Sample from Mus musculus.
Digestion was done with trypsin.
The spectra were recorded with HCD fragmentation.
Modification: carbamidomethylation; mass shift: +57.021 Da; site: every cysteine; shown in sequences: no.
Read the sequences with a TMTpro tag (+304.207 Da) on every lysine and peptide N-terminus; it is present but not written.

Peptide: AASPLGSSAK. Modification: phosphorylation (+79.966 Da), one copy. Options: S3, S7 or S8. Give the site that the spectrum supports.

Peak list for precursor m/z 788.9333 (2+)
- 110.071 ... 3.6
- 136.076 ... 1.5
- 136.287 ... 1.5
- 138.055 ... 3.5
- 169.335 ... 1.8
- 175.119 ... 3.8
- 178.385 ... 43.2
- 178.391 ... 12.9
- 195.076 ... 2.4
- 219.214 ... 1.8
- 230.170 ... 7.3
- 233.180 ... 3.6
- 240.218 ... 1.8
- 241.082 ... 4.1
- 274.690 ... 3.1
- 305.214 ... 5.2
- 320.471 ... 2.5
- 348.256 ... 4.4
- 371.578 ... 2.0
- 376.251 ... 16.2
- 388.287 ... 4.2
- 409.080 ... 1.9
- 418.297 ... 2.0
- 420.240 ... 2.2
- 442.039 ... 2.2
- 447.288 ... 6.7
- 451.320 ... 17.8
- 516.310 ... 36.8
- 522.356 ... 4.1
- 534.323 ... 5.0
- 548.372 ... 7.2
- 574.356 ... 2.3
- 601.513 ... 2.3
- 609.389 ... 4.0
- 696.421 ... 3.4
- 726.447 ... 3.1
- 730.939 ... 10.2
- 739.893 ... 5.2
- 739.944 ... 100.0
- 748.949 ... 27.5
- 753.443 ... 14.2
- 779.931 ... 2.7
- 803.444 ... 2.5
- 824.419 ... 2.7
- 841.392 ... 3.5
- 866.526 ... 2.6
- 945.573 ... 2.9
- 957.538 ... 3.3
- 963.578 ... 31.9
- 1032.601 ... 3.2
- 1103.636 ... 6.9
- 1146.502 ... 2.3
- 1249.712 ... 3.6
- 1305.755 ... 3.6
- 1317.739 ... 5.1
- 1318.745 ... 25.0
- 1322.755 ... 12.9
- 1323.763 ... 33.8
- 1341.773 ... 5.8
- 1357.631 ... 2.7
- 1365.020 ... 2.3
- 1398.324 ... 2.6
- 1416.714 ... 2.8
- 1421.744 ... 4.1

y4 at 696.421, y5 at 753.443 and y7 at 963.578: consistent with S3, not with S7. The fragment evidence, y3 at 609.389, y5 at 753.443 and y7 at 963.578, agrees with S3 but not with S8. Site assignment: S3 (AAS(ph)PLGSSAK).

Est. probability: 0.99
Peak labels:
tag ion 305.214
a1 348.256
b1 376.251
b2 447.288
y1 451.320
b3-H3PO4 516.310
y2 522.356
y3 609.389
y4 696.421
b5-H3PO4 726.447
prec-H3PO4(2+) 739.944
y5 753.443
prec-H2O(2+) 779.931
b5 824.419
y6 866.526
y7-H2O 945.573
b8-H3PO4 957.538
y7 963.578
y8-H3PO4 1032.601
y9-H3PO4 1103.636